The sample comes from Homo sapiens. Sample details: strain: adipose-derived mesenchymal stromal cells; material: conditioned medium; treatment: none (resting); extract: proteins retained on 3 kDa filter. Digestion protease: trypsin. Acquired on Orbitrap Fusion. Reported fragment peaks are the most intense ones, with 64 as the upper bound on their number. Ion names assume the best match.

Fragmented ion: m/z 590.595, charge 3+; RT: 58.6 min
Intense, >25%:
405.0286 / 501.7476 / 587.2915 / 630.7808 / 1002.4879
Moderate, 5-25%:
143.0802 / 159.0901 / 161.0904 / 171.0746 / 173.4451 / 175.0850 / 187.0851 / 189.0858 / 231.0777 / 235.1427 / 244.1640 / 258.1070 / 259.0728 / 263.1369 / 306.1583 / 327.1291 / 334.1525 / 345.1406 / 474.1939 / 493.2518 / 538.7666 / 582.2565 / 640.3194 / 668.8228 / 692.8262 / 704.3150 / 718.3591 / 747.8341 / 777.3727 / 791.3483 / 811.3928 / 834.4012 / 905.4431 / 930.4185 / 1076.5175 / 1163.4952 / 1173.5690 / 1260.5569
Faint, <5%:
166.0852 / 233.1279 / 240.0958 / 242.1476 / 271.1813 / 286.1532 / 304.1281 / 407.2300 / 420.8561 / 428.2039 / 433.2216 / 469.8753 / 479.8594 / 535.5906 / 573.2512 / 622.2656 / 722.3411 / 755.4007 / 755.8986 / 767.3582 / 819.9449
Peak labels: a2 (161.0904); b2-H2O (171.0746); b2 (189.0858); internal-PC[+58.0055]-CO (231.0777); b3-H2O (258.1070); internal-PC[+58.0055] (259.0728); b4-H2O (345.1406); y4 (493.2518); y9++ (501.7476); y10++ (582.2565); y11-NH3++ (622.2656); y11++ (630.7808); y5 (640.3194); y12++ (704.3150); y13++ (747.8341); y6 (777.3727); y14++ (791.3483); y7 (834.4012); y8 (905.4431); y9 (1002.4879); y10 (1163.4952); y11 (1260.5569)
Assignment: STSSFPC[+58.0055]PAGHFNGFR
Reliability: almost certain
Molecular formula: C78H108N22O24S; Calculated monoisotopic mass: 1768.7628 Da; Share of listed intensity explained: 49%; Cleavages seen: 11 of 15; Precursor neutral mass: 1768.763 Da